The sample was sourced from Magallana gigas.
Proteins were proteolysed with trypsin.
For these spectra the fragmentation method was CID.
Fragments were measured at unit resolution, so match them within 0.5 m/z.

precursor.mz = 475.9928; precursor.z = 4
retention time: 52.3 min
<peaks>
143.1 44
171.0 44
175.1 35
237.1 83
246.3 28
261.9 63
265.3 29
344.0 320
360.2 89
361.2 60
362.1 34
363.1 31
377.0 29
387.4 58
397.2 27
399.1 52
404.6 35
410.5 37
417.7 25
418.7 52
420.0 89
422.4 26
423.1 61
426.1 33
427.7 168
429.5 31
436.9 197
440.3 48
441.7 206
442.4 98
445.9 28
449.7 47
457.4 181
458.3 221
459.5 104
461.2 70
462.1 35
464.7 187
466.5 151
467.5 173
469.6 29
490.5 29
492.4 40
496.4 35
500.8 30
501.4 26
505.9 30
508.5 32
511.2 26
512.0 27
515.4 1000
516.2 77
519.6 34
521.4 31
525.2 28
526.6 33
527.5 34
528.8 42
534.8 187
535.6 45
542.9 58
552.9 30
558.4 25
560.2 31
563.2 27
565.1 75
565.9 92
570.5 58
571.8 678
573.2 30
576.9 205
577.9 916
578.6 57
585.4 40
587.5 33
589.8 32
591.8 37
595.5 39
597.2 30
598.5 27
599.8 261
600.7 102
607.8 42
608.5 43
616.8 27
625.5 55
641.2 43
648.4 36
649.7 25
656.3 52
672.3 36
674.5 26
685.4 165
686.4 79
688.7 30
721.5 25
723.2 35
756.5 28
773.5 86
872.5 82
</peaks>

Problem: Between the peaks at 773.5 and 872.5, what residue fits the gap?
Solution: Gap 99.0: valine (V), residue mass 99.1.

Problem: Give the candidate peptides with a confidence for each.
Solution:
- GLEDKETVFYVEMGKR (confidence 0.99)

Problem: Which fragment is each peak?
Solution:
mz,ion
175.1,y_1
344.0,y_8+++
360.2,y_3
427.7,b_8-H2O++
436.9,b_8++
441.7,y_7++
515.4,y_8++
534.8,y_13+++
571.8,y_14-H2O+++
577.9,y_14+++
672.3,b_6
773.5,b_7
872.5,b_8

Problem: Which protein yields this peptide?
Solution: Filamin-B (A0A8W8IRX2), residues 366 to 381; it is shared, with other genes numbering 1.

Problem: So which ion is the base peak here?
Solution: The annotation at m/z 515.4 is y_8++, which stands for the last 8 residues (FYVEMGKR), charge 2+.